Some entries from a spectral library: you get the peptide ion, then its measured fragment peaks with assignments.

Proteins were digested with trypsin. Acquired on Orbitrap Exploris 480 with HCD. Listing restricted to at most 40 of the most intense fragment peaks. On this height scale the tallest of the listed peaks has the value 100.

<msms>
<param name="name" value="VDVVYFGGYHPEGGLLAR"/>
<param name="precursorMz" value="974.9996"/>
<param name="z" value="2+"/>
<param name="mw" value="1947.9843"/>
<mz_array>175.1188 215.1021 246.1559 314.1709 359.2380 385.2453 386.1652 413.2391 477.2346 576.3081 586.3664 613.8136 624.3093 678.3884 687.3629 768.8843 777.4612 812.4621 818.4171 834.3049 867.9523 868.4425 892.4851 948.4943 949.5192 1020.5439 1109.5443 1112.5836 1117.5986 1137.5381 1162.6187 1169.6073 1226.6287 1246.6412 1373.6956 1375.6729 1432.7111 1536.7571 1547.7324 1618.7749</mz_array>
<intensity_array>14 8 8 42 6 6 5 18 10 8 8 7 5 8 9 15 7 62 9 8 7 7 8 6 33 5 6 8 100 16 6 13 46 19 38 8 8 33 26 6</intensity_array>
<assignment>"y1" "b2" "y2" "b3" "y3" "a4" "" "b4" "int(DVVY)" "b5" "y6" "y12++" "" "" "" "y14++" "" "y8" "y15++" "" "y16++" "" "" "" "y9" "" "a10" "y10" "" "b10" "" "y11" "y12" "" "y13" "" "" "y14" "" ""</assignment>
</msms>
Estimated probability: 99%